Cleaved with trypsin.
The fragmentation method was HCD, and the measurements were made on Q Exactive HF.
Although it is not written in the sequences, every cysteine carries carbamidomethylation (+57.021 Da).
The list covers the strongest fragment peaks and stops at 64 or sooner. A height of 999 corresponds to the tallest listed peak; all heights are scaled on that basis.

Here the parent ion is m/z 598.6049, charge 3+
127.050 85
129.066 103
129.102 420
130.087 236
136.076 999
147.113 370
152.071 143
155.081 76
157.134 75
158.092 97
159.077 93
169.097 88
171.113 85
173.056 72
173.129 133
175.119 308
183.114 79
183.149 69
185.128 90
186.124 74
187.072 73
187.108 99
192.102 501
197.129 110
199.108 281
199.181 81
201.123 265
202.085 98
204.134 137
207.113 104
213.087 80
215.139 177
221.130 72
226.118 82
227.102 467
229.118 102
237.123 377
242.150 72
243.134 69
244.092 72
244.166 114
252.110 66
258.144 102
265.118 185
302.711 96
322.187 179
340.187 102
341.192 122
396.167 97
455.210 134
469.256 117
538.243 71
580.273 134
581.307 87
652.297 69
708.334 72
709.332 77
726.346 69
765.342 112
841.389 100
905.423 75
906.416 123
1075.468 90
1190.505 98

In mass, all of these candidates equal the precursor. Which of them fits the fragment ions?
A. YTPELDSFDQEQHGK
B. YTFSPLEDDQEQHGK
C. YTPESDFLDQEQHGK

A, i.e. YTPELDSFDQEQHGK.

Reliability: very strong
Labelled peaks:
129.102 → y1-18
130.087 → y1-17
136.076 → imm(Y)
147.113 → y1
186.124 → y2-18
187.108 → y2-17
204.134 → y2
237.123 → a2
265.118 → b2
340.187 → internal PEL
341.192 → y3
455.210 → internal PELD
469.256 → y4
538.243 → y9(2+)
580.273 → y5-18
652.297 → y11(2+)
708.334 → y6-18
709.332 → y6-17
726.346 → y6
765.342 → y13(2+)
841.389 → y7
1075.468 → y9
1190.505 → y10